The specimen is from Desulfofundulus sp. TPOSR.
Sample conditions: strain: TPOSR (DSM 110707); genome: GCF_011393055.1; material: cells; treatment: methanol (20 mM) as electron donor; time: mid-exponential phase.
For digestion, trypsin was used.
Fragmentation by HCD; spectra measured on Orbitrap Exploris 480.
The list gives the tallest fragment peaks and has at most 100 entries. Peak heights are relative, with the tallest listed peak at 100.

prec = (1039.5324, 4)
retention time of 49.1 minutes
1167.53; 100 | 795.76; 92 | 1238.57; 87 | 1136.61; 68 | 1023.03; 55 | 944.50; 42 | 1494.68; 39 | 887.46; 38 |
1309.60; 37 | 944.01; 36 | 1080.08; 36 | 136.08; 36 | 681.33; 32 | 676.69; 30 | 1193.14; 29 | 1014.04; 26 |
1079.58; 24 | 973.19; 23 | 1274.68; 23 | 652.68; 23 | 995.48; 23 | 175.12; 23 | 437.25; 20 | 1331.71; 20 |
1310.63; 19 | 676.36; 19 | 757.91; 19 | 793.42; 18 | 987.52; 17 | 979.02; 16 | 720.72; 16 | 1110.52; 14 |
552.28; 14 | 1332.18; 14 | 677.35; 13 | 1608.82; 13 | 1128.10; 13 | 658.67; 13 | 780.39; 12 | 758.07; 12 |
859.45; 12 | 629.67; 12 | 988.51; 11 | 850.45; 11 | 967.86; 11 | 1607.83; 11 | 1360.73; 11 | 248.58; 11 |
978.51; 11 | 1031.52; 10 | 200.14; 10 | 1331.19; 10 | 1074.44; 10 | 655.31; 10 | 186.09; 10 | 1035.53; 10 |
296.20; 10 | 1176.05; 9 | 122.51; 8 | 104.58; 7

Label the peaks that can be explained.
  1167.53 y10
  795.76 b24 3+
  1238.57 y11
  1136.61 b23 2+
  1023.03 b21 2+
  1494.68 y14
  887.46 b18 2+
  1309.60 y12
  944.01 b19 2+
  1080.08 b22 2+ isotope
  136.08 Y immonium
  681.33 y5
  1193.14 b24 2+
  1014.04 b21-H2O 2+
  1079.58 b22 2+
  973.19 b29 3+
  1274.68 b25 2+
  995.48 y8
  175.12 y1
  437.25 y3
  757.91 b15 2+
  793.42 b16 2+
  987.52 b20 2+
  979.02 b20-NH3 2+
  1110.52 y9
  552.28 y4
  1128.10 b23-NH3 2+
  658.67 b20 3+
  780.39 y6
  758.07 b23 3+
  629.67 b19 3+
  978.51 b20-H2O 2+
  200.14 internal KA
  655.31 y12 2+
  186.09 internal GQ
  296.20 b3-H2O

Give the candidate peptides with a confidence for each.
* VTLVDKAAMDRSGAVAMGLSAINLYIGQAAGDNTVEDYVR (confidence 99%)

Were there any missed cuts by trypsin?
Yes, 2; the enzyme did not cut after K6 and R11.

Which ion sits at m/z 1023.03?
The annotation at m/z 1023.03 is b21 2+, which stands for the first 21 residues (VTLVDKAAMDRSGAVAMGLSA), charge 2+.